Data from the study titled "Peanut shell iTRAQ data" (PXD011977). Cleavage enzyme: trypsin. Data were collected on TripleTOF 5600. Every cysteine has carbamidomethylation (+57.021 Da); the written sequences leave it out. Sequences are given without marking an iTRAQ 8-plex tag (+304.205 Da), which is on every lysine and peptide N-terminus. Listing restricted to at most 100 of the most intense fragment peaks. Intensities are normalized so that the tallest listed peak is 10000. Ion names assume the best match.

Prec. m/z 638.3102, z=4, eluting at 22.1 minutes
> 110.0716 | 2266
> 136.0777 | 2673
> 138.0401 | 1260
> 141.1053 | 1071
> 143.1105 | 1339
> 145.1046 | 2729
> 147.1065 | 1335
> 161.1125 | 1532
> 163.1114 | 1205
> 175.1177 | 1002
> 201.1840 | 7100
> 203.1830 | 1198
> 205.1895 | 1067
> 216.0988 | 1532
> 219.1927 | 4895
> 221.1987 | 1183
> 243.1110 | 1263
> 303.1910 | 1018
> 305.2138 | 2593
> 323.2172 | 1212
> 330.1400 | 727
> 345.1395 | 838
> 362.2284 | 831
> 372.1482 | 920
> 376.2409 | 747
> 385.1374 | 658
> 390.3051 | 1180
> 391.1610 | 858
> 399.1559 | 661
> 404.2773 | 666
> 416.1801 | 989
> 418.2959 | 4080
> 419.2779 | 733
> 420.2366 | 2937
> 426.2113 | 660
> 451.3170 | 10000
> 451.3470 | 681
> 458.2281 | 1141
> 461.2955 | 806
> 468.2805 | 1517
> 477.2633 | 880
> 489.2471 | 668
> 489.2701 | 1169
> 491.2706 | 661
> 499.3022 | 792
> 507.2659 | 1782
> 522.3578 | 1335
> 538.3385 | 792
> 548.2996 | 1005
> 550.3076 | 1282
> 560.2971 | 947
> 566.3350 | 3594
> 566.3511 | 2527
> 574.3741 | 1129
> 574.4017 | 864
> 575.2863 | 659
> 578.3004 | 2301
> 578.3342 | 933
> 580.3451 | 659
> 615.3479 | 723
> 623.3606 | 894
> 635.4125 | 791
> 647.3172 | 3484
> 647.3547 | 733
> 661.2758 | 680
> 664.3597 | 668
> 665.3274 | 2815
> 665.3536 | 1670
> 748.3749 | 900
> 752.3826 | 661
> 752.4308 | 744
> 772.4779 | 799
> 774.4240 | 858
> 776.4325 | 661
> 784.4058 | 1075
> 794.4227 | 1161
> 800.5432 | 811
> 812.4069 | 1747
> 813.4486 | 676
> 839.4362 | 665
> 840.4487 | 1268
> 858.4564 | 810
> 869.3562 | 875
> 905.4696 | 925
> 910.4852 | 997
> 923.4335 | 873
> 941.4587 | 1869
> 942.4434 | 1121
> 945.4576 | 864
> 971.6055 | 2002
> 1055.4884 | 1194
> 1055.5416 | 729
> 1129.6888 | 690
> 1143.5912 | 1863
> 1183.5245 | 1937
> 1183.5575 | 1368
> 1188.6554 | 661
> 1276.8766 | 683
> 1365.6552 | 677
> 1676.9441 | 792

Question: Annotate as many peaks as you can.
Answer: 451.32 = y1 | 566.35 = y2 | 839.44 = y5 | 910.49 = y6 | 748.37 = y11++ | 420.24 = b1 | 507.27 = b2 | 578.30 = b3 | 665.35 = b4 | 812.41 = b5 | 941.46 = b6 | 1055.49 = b7 | 1183.56 = b8 | 575.29 = y8-H2O++ | 489.27 = b2-H2O | 560.30 = b3-H2O | 923.43 = b6-H2O | 1365.66 = b10-H2O | 550.31 = a3 | 345.14 = SQE internal | 372.15 = ENQ internal | 391.16 = FEN internal | 305.21 = cleaved tag

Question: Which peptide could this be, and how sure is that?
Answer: DSASFENQLSQEASDADK
Confidence: 99%
Also possible: none

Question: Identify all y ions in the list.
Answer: y1, y2, y5, y6 and y11.

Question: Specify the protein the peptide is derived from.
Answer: NADPH-protochlorophyllide oxidoreductase (Ahy_A03g014818, A0A445DYV9), residues 375 to 392 (other genes whose proteins hold it: 1).

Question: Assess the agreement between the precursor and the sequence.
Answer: Theory gives m/z 638.3158; the error is then -8.8 ppm.

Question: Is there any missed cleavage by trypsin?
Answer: No site was missed.